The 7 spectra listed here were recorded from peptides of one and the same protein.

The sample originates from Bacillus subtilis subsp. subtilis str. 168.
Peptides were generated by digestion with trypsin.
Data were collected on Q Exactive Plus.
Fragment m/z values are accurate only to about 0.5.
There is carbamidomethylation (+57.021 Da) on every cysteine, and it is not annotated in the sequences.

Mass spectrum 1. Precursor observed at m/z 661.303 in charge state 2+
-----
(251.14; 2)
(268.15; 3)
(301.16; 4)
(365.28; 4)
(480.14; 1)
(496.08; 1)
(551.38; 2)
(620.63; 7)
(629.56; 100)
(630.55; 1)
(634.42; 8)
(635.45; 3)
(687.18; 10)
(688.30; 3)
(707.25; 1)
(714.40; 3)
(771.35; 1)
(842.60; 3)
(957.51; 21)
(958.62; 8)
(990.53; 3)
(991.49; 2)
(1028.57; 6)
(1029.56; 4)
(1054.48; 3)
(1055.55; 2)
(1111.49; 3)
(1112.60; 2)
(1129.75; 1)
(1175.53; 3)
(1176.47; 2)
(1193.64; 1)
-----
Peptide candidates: {"[-17.0265]-QRPWYQDAM[+15.9949]K": "confident"}
Identified fragments:
268.15  b2
551.38  b4
714.40  b5
842.60  b6
957.51  y7 or b7
1028.57  b8
1029.56  b8+i
1054.48  y8
1055.55  y8+i
1175.53  b9
1176.47  b9+i
1193.64  y9-NH3

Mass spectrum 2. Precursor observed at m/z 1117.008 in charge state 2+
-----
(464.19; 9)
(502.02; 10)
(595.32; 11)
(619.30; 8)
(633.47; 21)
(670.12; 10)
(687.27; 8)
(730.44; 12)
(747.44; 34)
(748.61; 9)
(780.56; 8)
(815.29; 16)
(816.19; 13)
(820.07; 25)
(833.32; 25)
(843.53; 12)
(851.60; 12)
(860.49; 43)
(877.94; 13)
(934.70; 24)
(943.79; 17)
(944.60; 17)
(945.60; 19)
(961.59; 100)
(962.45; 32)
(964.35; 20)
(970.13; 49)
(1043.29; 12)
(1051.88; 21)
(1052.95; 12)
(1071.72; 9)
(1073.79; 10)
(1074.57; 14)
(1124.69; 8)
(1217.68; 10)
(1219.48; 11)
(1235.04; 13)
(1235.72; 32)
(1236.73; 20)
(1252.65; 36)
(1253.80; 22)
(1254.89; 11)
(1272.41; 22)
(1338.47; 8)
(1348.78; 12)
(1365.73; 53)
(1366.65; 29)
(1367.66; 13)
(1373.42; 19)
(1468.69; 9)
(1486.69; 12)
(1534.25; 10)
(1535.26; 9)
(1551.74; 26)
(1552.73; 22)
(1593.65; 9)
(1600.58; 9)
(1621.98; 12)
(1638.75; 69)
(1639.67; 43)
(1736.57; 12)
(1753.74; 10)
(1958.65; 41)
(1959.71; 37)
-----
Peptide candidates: {"MYANDSGELQYTLNNEDKK": "confident"}
Identified fragments:
595.32  b5
633.47  y5
730.44  y6-NH3
747.44  y6
748.61  y6+i
820.07  y14^2
843.53  y7-NH3
860.49  y7
934.70  y16^2
961.59  y8
962.45  y8+i
964.35  b9-NH3
970.13  y17^2
1124.69  y9
1252.65  y10
1253.80  y10+i
1272.41  b11
1348.78  y11-NH3
1365.73  y11
1366.65  y11+i
1373.42  b12
1468.69  b13-H2O
1486.69  b13
1551.74  y13
1552.73  y13+i
1600.58  b14
1638.75  y14
1639.67  y14+i
1753.74  y15
1958.65  b17
1959.71  b17+i

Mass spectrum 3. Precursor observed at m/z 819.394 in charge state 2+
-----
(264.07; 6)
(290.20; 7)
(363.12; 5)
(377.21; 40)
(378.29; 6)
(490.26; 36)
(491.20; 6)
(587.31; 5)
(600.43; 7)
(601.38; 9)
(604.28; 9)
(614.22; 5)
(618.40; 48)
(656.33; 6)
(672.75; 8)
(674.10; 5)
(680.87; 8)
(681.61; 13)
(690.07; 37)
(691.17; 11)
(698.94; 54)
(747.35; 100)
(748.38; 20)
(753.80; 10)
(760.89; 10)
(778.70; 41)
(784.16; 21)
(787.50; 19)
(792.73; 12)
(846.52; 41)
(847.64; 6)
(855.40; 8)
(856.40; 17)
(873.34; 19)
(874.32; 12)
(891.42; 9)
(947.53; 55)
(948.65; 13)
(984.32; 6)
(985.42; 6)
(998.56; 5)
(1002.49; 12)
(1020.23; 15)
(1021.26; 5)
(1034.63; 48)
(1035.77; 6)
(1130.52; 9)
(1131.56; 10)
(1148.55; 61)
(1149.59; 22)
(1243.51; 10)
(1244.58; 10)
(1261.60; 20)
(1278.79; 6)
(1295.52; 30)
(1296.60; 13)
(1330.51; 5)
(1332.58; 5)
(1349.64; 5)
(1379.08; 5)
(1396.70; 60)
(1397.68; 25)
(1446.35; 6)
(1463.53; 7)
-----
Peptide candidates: {"LQTM[+15.9949]NSTVEQLSDR": "confident"}
Identified fragments:
290.20  y2
377.21  y3
378.29  y3+i
490.26  y4 or b4
587.31  b5-NH3
600.43  y5-H2O
601.38  y5-NH3
604.28  b5
618.40  y5
698.94  y12^2
747.35  y6
748.38  y6+i
846.52  y7
847.64  y7+i
873.34  b8-H2O
874.32  b8-H2O+i
891.42  b8
947.53  y8
948.65  y8+i
1002.49  b9-H2O
1034.63  y9
1035.77  y9+i
1130.52  b10-H2O or y10-H2O
1131.56  b10-NH3 or y10-NH3
1148.55  y10
1149.59  y10+i
1261.60  b11
1295.52  y11
1296.60  y11+i
1396.70  y12
1397.68  y12+i

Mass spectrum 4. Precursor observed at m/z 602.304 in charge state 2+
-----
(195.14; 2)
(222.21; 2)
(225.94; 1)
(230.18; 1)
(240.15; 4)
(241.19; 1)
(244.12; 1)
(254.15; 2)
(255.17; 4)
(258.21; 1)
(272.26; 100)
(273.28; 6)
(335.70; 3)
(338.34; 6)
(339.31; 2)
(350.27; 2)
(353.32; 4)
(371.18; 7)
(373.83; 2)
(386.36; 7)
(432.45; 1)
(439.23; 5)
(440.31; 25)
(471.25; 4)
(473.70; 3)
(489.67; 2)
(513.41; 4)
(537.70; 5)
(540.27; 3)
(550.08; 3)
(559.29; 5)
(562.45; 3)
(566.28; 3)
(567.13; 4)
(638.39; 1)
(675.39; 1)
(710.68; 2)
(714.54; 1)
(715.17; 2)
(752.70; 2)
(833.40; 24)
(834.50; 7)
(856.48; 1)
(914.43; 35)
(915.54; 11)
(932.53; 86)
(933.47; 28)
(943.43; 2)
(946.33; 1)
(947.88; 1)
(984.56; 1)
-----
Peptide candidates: {"EKLPEGYDPR": "confident"}
Identified fragments:
240.15  b2-H2O
255.17  y2-NH3
272.26  y2
353.32  b3-H2O
371.18  b3
440.31  a4
473.70  y8^2
537.70  y9^2
550.08  y4
833.40  y7
834.50  y7+i
914.43  b8-H2O
915.54  b8-H2O+i
932.53  b8
933.47  b8+i

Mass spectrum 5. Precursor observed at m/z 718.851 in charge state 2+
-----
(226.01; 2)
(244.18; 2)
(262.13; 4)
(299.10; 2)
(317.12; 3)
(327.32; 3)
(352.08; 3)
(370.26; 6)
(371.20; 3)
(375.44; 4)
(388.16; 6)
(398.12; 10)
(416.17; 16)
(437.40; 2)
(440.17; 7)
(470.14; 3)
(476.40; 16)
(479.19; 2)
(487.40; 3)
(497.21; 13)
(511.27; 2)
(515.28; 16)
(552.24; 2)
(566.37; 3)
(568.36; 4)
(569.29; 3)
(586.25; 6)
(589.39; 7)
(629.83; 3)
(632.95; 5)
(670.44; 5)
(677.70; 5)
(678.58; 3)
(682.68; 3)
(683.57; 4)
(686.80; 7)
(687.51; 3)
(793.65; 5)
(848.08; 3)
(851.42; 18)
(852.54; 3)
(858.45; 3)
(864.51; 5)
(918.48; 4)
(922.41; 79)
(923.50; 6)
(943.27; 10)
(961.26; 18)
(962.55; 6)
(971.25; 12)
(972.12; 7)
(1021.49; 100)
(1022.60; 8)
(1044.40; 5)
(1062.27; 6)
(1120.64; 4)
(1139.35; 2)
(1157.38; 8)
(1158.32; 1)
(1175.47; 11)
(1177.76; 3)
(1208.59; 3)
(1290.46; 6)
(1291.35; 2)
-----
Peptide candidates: {"DGSGVVAM[+15.9949]DITIDK": "confident"}
Identified fragments:
244.18  y2-H2O
262.13  y2
299.10  b4-H2O
317.12  b4
388.16  a5
398.12  b5-H2O
416.17  b5
476.40  y4
497.21  b6-H2O
515.28  b6
568.36  b7-H2O
586.25  b7
632.95  y12^2
851.42  y7
852.54  y7+i
922.41  y8
923.50  y8+i
943.27  b10-H2O
961.26  b10
1021.49  y9
1022.60  y9+i
1044.40  b11-H2O
1062.27  b11
1120.64  y10
1157.38  b12-H2O
1158.32  b12-H2O+i
1175.47  b12
1177.76  y11
1290.46  b13
1291.35  b13+i

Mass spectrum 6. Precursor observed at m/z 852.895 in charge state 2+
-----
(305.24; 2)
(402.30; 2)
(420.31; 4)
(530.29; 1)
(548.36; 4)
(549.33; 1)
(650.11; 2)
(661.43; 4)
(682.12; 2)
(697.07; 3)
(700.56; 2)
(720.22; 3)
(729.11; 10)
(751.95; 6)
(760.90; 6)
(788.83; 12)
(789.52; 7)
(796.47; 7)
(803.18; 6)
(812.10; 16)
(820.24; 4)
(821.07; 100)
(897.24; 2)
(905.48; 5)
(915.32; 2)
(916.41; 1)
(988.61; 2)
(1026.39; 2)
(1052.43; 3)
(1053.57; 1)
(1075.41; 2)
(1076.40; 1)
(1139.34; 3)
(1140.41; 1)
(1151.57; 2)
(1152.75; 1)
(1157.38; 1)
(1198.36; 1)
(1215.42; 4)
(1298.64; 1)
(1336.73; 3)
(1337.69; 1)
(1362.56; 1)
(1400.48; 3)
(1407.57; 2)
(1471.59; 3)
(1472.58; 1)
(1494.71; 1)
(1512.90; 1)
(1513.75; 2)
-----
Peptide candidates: {"IAGTM[+15.9949]YM[+15.9949]DEIKDASK": "confident"}
Identified fragments:
420.31  y4
548.36  y5
549.33  y5+i
661.43  y6
751.95  y13-H2O^2
760.90  y13^2
796.47  y14^2
905.48  y8
915.32  b8
916.41  b8+i
1052.43  y9
1053.57  y9+i
1139.34  b10-H2O
1140.41  b10-H2O+i
1215.42  y10
1400.48  b12
1471.59  b13
1472.58  b13+i

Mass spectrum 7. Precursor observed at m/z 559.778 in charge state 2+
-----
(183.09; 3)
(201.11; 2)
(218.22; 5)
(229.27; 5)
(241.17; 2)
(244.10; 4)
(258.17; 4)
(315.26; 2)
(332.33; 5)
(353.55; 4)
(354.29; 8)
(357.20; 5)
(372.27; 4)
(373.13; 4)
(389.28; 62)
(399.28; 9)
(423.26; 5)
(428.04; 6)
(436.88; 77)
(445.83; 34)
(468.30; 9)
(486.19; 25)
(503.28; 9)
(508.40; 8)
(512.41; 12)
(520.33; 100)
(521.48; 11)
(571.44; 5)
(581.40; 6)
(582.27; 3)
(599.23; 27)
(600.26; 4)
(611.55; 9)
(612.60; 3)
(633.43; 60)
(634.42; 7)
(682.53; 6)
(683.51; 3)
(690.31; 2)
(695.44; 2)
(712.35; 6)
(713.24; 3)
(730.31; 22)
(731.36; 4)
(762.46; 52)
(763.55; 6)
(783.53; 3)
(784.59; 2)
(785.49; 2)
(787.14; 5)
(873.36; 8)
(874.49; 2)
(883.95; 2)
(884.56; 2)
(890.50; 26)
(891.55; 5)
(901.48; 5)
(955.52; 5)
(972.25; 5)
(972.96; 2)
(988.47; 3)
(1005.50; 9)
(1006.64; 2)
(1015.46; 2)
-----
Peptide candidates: {"LDQEIMGNAK": "confident"}
Identified fragments:
218.22  y2
229.27  b2
315.26  y3-NH3
332.33  y3
357.20  b3
372.27  y4-NH3
389.28  y4
436.88  y8-H2O^2
445.83  y8^2
468.30  b4-H2O
486.19  b4
503.28  y5-NH3 or y9^2
520.33  y5
521.48  y5+i
581.40  b5-H2O
599.23  b5
600.26  b5+i
633.43  y6
634.42  y6+i
712.35  b6-H2O
713.24  b6-H2O+i
730.31  b6
731.36  b6+i
762.46  y7
763.55  y7+i
890.50  y8
891.55  y8+i
901.48  b8
955.52  b9-NH3
988.47  y9-NH3
1005.50  y9
1006.64  y9+i

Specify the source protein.
Methyl-accepting chemotaxis protein McpB (mcpB, P39215).

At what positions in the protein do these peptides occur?
LDQEIMGNAK (44-53), EKLPEGYDPR (127-136), QRPWYQDAMK (137-146), DGSGVVAMDITIDK (175-188), MYANDSGELQYTLNNEDKK (233-251), IAGTMYMDEIKDASK (264-278), LQTMNSTVEQLSDR (586-599).

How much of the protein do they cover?
14% (92 of 662 residues).